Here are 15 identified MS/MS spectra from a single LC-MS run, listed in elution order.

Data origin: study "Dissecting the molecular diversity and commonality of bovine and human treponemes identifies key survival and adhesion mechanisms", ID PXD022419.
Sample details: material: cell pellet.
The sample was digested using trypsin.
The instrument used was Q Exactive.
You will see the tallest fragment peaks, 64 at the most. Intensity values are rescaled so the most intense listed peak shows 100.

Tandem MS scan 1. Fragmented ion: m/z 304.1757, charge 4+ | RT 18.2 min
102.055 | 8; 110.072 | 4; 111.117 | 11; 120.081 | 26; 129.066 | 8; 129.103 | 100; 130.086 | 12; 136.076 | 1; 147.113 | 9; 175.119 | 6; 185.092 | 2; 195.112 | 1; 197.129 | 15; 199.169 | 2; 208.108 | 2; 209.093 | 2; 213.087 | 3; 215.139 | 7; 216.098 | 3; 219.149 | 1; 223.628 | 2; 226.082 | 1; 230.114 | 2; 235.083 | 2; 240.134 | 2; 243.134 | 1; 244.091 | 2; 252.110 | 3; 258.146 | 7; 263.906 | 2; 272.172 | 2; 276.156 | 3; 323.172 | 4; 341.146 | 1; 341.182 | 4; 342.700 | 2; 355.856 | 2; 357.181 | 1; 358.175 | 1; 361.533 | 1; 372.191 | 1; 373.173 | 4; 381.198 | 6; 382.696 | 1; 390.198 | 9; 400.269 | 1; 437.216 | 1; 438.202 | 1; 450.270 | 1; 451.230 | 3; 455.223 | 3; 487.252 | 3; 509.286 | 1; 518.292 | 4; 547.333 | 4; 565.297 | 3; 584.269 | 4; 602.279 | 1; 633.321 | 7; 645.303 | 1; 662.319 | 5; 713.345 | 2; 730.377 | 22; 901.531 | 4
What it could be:
* IEIKPDKNEK: 0.99
Interpreted peaks: E immonium (102.055), y1-H2O (129.103), y1-NH3 (130.086), y1 (147.113), a2 (215.139), b2 (243.134), y2-H2O (258.146), y2 (276.156), internal-KPD (341.182), y6-NH3 2+ (357.181), internal-DKN (358.175), y3-H2O (372.191), y3-NH3 (373.173), y3 (390.198), internal-PDKN (455.223), y4 (518.292), internal-PDKNE (584.269), y5 (633.321), y6-NH3 (713.345), y6 (730.377)

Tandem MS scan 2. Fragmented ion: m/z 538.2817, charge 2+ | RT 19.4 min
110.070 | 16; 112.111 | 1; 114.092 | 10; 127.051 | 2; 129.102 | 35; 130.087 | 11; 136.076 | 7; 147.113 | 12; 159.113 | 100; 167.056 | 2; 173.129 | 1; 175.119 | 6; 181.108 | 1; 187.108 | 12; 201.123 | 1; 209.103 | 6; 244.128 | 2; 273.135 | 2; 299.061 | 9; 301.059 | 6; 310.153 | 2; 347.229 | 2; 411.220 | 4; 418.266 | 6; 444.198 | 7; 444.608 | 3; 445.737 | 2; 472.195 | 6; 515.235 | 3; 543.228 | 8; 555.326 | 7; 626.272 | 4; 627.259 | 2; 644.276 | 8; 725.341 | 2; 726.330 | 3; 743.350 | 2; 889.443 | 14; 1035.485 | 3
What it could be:
* SVGNYHATVK: 0.99
Interpreted peaks: H immonium (110.070), y1-H2O (129.102), y1-NH3 (130.087), Y immonium (136.076), y1 (147.113), a2 (159.113), internal-TV-CO (173.129), internal-HA-CO (181.108), b2 (187.108), internal-TV (201.123), internal-HA (209.103), b3 (244.128), internal-HAT (310.153), y3 (347.229), y4 (418.266), internal-GNYH (472.195), y5 (555.326)

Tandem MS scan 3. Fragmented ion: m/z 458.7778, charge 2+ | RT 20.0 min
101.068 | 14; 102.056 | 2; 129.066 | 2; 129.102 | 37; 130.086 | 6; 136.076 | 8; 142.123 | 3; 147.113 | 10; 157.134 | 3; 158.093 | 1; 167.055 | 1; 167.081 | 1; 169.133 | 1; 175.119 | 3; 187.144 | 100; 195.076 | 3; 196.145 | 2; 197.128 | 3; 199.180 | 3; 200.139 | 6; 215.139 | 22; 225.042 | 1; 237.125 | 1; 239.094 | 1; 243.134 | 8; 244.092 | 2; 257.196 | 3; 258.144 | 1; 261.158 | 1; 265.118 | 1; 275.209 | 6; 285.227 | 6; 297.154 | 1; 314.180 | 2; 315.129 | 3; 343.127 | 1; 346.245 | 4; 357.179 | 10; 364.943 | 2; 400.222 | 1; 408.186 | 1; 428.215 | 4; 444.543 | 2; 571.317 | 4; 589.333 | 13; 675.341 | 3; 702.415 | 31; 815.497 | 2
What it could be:
* TLLENAKK: 0.99
Interpreted peaks: E immonium (102.056), y1-H2O (129.102), y1-NH3 (130.086), y1 (147.113), a2 (187.144), b2-H2O (197.128), internal-AK (200.139), b2 (215.139), internal-LE (243.134), internal-EN (244.092), y2-H2O (257.196), y2 (275.209), internal-NAK (314.180), internal-ENA (315.129), y3 (346.245), internal-LEN (357.179), internal-LENA (428.215), b5 (571.317), y5 (589.333), y6 (702.415), y7 (815.497)

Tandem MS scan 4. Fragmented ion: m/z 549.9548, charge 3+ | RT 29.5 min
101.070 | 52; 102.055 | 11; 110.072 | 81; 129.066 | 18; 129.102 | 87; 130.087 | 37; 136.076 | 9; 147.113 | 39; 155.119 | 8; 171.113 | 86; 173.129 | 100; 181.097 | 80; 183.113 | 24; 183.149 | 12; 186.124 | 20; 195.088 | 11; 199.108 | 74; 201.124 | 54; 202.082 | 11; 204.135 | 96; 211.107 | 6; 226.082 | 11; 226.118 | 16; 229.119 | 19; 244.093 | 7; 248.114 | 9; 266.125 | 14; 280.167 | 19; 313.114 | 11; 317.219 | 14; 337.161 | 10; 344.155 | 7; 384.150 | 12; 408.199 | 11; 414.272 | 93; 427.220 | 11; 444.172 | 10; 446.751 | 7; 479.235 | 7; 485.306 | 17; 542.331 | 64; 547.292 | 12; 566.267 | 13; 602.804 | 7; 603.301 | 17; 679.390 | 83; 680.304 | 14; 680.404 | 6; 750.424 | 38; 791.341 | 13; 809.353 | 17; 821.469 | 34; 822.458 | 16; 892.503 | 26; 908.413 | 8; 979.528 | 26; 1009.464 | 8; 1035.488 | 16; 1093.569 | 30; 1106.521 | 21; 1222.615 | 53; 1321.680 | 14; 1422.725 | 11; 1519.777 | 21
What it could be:
* GAPTVENSAAAHGAPLGK: 0.99
Interpreted peaks: a2 (101.070), E immonium (102.055), H immonium (110.072), b2 (129.066), y1-H2O (129.102), y1-NH3 (130.087), y1 (147.113), internal-LG (171.113), internal-TV-CO (173.129), internal-PT-H2O (181.097), internal-TV-H2O (183.113), y2-H2O (186.124), internal-HG (195.088), internal-PT (199.108), internal-TV (201.124), internal-NS (202.082), y2 (204.135), internal-VE-H2O (211.107), internal-EN-H2O (226.082), b3 (226.118), internal-VE (229.119), internal-EN (244.093), internal-AHG (266.125), y3 (317.219), internal-AAHG (337.161), internal-NSAA (344.155), y4 (414.272), internal-PTVE (427.220), y10 2+ (446.751), y5 (485.306), y6 (542.331), y12 2+ (547.292), y13-H2O 2+ (602.804), y13-NH3 2+ (603.301), y7 (679.390), y8 (750.424), y9 (821.469), y10 (892.503), y11 (979.528), y12 (1093.569), b12 (1106.521), y13 (1222.615), y14 (1321.680), y15 (1422.725), y16 (1519.777)

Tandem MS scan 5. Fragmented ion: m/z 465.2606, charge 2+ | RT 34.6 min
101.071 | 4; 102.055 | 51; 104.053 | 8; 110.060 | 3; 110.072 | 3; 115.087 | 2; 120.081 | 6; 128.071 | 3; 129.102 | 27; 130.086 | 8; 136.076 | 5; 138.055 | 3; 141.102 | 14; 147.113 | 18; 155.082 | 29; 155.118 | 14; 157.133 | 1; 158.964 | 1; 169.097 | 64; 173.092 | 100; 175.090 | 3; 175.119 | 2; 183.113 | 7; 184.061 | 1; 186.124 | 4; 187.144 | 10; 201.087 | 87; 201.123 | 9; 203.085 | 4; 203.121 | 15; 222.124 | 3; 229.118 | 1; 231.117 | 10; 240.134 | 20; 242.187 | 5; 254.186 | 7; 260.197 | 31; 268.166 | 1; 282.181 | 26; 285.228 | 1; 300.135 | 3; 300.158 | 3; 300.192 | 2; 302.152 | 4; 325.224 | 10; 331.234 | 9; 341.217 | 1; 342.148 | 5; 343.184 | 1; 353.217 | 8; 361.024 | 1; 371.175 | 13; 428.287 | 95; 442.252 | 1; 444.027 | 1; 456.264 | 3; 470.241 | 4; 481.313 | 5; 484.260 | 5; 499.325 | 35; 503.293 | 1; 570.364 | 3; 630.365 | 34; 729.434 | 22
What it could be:
* AEVMAPAIK: 0.99
Interpreted peaks: E immonium (102.055), M immonium (104.053), y1-H2O (129.102), y1-NH3 (130.086), internal-AP-CO (141.102), y1 (147.113), internal-AP (169.097), a2 (173.092), internal-MA-CO (175.090), b2 (201.087), internal-EV-CO (201.123), internal-MA (203.085), internal-VM-CO (203.121), internal-EV (229.118), internal-VM (231.117), internal-APA (240.134), y2-H2O (242.187), y2 (260.197), internal-PAI (282.181), b3 (300.158), internal-VMA (302.152), y3 (331.234), internal-APAI (353.217), internal-MAPA (371.175), y4 (428.287), y5 (499.325), y6 (630.365), y7 (729.434)

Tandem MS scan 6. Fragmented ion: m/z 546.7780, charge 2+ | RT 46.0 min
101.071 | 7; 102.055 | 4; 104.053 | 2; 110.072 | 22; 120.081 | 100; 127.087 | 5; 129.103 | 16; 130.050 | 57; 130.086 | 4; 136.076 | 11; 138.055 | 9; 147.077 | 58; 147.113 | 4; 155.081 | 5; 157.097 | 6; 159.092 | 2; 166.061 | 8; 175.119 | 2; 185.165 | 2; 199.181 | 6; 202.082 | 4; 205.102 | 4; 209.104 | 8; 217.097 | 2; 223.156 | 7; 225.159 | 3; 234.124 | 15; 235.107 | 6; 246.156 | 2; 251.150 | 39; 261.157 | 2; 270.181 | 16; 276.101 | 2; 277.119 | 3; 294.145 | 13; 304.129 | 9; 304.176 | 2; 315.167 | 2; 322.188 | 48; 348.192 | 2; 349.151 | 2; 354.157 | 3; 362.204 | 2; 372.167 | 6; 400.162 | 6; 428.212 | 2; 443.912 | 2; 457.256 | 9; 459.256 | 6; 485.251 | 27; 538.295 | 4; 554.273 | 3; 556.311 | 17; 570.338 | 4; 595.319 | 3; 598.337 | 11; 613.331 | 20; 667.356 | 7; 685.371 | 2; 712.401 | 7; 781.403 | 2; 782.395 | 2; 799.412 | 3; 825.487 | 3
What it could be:
* LHAYLSNFQ: 0.99
Interpreted peaks: Q immonium (101.071), H immonium (110.072), F immonium (120.081), y1-NH3 (130.050), Y immonium (136.076), y1 (147.077), internal-SN (202.082), internal-HA (209.104), a2 (223.156), b4-H2O 2+ (234.124), internal-AY (235.107), b2 (251.150), y2-NH3 (277.119), y2 (294.145), b3-H2O (304.176), internal-LSN (315.167), b3 (322.188), internal-AYL (348.192), internal-SNF (349.151), internal-HAY (372.167), a4 (457.256), b4 (485.251), a5 (570.338), b5 (598.337), b6-H2O (667.356), b6 (685.371), b7-H2O (781.403), b7 (799.412)

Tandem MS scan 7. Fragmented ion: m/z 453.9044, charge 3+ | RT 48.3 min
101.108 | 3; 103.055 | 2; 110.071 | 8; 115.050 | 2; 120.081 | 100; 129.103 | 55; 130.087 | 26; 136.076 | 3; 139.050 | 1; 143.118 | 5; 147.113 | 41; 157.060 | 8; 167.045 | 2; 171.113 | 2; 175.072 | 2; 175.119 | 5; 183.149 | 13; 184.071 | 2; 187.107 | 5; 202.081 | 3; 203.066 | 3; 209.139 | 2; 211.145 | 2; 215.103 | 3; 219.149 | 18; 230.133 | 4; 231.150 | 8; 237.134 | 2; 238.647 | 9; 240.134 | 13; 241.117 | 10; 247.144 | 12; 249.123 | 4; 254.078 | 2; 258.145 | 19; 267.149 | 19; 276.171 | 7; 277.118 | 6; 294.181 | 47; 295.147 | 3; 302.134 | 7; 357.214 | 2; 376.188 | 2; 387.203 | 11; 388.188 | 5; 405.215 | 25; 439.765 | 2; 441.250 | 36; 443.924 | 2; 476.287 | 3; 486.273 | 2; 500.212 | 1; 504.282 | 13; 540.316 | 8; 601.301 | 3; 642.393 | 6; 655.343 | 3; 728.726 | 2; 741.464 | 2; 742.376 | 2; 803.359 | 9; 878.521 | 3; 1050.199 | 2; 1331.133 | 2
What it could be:
* KEFVNSDVFFK: 0.99
Interpreted peaks: a1 (101.108), F immonium (120.081), y1-H2O (129.103), y1-NH3 (130.087), y1 (147.113), internal-SD-CO (175.072), internal-NS-H2O (184.071), internal-DV-CO (187.107), internal-NS (202.081), internal-SD (203.066), internal-DV (215.103), internal-FV-CO (219.149), b2-H2O (240.134), b2-NH3 (241.117), internal-FV (247.144), internal-EF-CO (249.123), b2 (258.145), y2-H2O (276.171), internal-EF (277.118), y2 (294.181), internal-SDV (302.134), internal-EFV (376.188), b3-H2O (387.203), b3-NH3 (388.188), b3 (405.215), y3 (441.250), a4 (476.287), b4-H2O (486.273), b4 (504.282), y4 (540.316), b5-NH3 (601.301), y5 (655.343), y6 (742.376), b7-NH3 (803.359)

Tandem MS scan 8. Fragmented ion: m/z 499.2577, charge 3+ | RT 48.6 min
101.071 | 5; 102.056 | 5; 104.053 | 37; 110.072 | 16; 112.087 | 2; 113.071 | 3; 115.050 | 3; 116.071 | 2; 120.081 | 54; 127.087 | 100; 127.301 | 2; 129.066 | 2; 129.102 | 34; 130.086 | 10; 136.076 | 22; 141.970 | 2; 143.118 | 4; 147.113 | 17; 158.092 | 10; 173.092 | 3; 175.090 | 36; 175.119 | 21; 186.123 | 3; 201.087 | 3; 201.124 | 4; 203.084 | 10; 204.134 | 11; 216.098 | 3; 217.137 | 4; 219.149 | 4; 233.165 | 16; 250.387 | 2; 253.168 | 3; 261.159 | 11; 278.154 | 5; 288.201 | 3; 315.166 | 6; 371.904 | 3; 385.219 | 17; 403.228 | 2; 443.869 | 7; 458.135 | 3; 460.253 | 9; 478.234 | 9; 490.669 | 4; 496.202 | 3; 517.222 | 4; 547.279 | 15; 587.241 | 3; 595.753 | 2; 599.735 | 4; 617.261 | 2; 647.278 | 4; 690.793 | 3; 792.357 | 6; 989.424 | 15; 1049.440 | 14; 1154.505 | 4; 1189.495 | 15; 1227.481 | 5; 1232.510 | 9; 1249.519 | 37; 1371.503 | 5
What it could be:
* LFVSSGLGGMSGAQGK: 0.90
Interpreted peaks: Q immonium (101.071), M immonium (104.053), F immonium (120.081), y1-H2O (129.102), y1-NH3 (130.086), y1 (147.113), y2-H2O (186.123), y2 (204.134), internal-SGA (216.098), a2 (233.165), b2 (261.159), y3-NH3 (315.166), y4-H2O (385.219), y4 (403.228), y5 (460.253), y6 (547.279), y9 (792.357)

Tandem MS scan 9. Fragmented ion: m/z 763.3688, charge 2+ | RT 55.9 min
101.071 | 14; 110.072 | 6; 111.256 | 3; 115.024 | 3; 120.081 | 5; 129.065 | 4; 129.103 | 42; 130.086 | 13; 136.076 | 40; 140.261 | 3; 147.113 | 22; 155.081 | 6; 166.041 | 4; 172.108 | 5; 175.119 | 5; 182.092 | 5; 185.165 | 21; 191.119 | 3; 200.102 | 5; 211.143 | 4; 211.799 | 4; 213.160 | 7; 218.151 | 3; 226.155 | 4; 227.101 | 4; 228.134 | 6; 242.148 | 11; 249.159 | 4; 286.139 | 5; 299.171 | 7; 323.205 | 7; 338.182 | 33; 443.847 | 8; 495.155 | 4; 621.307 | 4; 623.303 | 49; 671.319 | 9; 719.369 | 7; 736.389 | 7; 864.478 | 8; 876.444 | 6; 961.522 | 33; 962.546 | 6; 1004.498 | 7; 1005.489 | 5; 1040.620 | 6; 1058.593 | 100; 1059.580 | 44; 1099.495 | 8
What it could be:
* QAVQLAEDFADYR: 0.98
Interpreted peaks: a1 (101.071), F immonium (120.081), Y immonium (136.076), a2 (172.108), y1 (175.119), b2-H2O (182.092), b2 (200.102), b3 (299.171), y2 (338.182), y5 (671.319), y9 (1099.495)
Probably co-isolated: GDIYKGELQLIPPKLPESYK/3 at m/z 763.42, with y1 (147.113), b3 (286.139), y5 (623.303), y6 (736.389), y7 (864.478), b8 (876.444), b9 (1004.498), y9 (1058.593)

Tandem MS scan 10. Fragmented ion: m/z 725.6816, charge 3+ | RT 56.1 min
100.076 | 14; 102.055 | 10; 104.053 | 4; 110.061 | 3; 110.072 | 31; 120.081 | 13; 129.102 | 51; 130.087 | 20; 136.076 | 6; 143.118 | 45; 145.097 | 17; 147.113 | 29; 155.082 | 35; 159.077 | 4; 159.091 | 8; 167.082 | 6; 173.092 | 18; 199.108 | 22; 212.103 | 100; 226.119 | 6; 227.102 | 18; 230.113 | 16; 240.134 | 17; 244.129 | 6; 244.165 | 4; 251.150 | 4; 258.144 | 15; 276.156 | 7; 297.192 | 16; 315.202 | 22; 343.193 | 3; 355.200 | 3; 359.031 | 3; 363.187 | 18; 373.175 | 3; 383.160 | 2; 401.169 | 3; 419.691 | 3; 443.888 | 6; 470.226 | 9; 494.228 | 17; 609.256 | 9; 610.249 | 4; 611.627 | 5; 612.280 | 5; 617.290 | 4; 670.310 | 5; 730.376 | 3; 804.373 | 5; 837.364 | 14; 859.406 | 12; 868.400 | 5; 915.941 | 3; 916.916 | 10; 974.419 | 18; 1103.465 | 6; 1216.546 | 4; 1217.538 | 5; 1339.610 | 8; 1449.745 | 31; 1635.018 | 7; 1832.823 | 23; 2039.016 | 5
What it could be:
* ATGIPEKDFLEHLDDMSEK: 0.99
Interpreted peaks: E immonium (102.055), M immonium (104.053), H immonium (110.072), F immonium (120.081), y1-H2O (129.102), y1-NH3 (130.087), a2 (145.097), y1 (147.113), b2-H2O (155.082), internal-TG (159.077), b2 (173.092), internal-PE-CO (199.108), b3-H2O (212.103), internal-PE (227.102), b3 (230.113), internal-KD (244.129), internal-HL (251.150), y2-H2O (258.144), y2 (276.156), a4 (315.202), b4 (343.193), internal-PEK (355.200), y3 (363.187), internal-PEKD (470.226), y4 (494.228), y5 (609.256), internal-PEKDF (617.290), internal-PEKDFL (730.376), y7 (837.364), y14-H2O 2+ (859.406), y14 2+ (868.400), y15 2+ (916.916), y8 (974.419), y9 (1103.465), y10 (1216.546), y15 (1832.823)

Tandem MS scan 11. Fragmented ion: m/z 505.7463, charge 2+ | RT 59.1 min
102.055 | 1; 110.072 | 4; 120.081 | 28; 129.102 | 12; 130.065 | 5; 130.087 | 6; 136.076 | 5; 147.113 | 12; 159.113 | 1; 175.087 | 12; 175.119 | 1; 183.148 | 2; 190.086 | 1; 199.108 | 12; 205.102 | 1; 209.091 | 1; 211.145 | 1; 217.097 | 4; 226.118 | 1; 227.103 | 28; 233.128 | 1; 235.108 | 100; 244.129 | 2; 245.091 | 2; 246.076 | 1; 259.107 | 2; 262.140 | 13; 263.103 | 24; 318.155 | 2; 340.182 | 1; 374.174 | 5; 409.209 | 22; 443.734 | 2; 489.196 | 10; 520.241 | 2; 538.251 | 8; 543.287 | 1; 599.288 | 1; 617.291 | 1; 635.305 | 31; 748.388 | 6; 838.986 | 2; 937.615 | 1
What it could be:
* DFLPEFDK: 0.99
Interpreted peaks: E immonium (102.055), F immonium (120.081), y1-H2O (129.102), y1-NH3 (130.087), y1 (147.113), internal-LP-CO (183.148), internal-PE-CO (199.108), internal-PE-H2O (209.091), internal-LP (211.145), internal-PE (227.103), a2 (235.108), y2-H2O (244.129), b2-H2O (245.091), y2 (262.140), b2 (263.103), y5 2+ (318.155), internal-PEF (374.174), y3 (409.209), internal-PEFD (489.196), y4-H2O (520.241), y4 (538.251), y5-H2O (617.291), y5 (635.305), y6 (748.388)

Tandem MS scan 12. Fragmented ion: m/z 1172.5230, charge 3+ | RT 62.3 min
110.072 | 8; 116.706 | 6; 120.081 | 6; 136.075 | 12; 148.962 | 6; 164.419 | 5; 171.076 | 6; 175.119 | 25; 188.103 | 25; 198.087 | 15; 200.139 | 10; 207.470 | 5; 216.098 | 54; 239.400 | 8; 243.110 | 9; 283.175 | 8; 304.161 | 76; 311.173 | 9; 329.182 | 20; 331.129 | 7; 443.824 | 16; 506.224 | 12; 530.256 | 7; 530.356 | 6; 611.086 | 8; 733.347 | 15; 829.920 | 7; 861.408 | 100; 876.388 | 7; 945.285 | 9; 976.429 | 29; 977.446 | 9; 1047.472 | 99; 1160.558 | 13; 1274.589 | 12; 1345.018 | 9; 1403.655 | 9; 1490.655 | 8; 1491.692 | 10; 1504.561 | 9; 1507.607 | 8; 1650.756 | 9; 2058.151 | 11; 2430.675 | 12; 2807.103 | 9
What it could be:
* NTLFDENASC(cam)HFAIGNAYSENIADGANLSDER: 0.90
Interpreted peaks: H immonium (110.072), F immonium (120.081), Y immonium (136.075), y1 (175.119), a2 (188.103), b2-H2O (198.087), b2 (216.098), internal-GNA (243.110), y2 (304.161), b3-H2O (311.173), b3 (329.182), y4 (506.224), y6 (733.347), y8 (861.408), y9 (976.429), y10 (1047.472), y11 (1160.558), y12 (1274.589), y13 (1403.655), y14 (1490.655), b13 (1507.607), y30 2+ (1650.756)

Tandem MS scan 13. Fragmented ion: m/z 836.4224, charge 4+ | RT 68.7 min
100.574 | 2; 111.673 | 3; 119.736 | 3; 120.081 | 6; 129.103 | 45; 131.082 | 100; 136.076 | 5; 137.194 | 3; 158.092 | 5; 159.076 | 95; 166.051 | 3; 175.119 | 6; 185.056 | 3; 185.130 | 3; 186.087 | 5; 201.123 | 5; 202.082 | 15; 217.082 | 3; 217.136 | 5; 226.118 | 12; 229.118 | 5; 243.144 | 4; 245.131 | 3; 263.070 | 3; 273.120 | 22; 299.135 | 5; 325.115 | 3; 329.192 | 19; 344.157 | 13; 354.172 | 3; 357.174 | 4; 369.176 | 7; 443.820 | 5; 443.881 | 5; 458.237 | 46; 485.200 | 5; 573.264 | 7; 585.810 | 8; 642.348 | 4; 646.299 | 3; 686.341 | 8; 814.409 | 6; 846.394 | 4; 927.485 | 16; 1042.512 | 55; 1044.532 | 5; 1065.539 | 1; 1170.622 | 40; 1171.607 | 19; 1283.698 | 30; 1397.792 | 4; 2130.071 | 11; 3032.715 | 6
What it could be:
* SAASNALDINKELDEDM(ox)LIIKDIQIDEGPR: 0.90
Interpreted peaks: a2 (131.082), y1-NH3 (158.092), b2 (159.076), y1 (175.119), internal-AL (185.130), internal-NA (186.087), internal-LD-CO (201.123), internal-SN (202.082), internal-LD (229.118), internal-NK (243.144), internal-DM(ox) (263.070), internal-ASN (273.120), b4-H2O (299.135), y3 (329.192), internal-AASN (344.157), y4 (458.237), b6-NH3 (485.200), y5 (573.264), y10 2+ (585.810), y11 2+ (642.348), y6 (686.341), y7 (814.409), y8 (927.485), y9 (1042.512), y10 (1170.622), y11 (1283.698)

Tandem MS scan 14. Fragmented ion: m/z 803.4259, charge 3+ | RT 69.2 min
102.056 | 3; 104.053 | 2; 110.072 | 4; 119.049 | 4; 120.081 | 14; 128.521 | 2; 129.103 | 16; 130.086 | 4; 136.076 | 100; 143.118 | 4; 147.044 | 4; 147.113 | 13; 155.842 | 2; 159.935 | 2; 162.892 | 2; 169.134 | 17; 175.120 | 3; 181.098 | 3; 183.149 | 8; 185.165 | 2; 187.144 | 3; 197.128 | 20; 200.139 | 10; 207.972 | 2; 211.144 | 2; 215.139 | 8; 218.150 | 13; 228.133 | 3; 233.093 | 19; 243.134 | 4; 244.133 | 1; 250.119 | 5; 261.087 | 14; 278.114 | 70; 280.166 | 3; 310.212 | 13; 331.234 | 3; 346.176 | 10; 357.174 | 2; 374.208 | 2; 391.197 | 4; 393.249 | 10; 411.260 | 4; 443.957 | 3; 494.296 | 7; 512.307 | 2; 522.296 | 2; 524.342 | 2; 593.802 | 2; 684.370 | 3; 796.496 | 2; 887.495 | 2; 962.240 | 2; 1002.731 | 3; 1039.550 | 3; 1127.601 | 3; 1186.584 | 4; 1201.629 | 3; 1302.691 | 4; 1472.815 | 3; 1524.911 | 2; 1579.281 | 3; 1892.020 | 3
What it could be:
* YNIEPVITITHFEM(ox)PLYLAK: 0.90
Interpreted peaks: E immonium (102.056), M immonium (104.053), H immonium (110.072), F immonium (120.081), y1-H2O (129.103), y1-NH3 (130.086), Y immonium (136.076), y1 (147.113), internal-PV-CO (169.134), internal-PL-CO (183.149), internal-IT-CO (187.144), internal-PV (197.128), y2-H2O (200.139), internal-PL (211.144), internal-IT (215.139), y2 (218.150), internal-NI (228.133), internal-IE (243.134), a2 (250.119), b2-NH3 (261.087), b2 (278.114), internal-PVI (310.212), y3 (331.234), internal-NIE (357.174), internal-PLY (374.208), b3 (391.197), internal-PVIT (411.260), y4 (494.296), internal-PVITI (524.342)

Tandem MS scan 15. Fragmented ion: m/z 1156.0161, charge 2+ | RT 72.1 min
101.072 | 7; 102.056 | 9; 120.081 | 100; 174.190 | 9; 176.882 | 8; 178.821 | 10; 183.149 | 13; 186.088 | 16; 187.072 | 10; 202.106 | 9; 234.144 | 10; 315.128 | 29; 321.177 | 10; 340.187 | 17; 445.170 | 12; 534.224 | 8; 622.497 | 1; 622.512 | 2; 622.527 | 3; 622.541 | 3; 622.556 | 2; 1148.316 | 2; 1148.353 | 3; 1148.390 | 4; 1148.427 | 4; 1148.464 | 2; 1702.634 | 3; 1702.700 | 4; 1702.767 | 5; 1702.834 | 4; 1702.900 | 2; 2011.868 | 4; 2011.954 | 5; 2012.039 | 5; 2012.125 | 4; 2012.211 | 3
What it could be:
* QGEFFPIEEGENYTAMFSSK: 0.90
Interpreted peaks: a1 (101.072), E immonium (102.056), F immonium (120.081), b2 (186.088), internal-GE (187.072), y2 (234.144), b3 (315.128), y3 (321.177), internal-PIE (340.187), b4-NH3 (445.170), y15 (1702.767)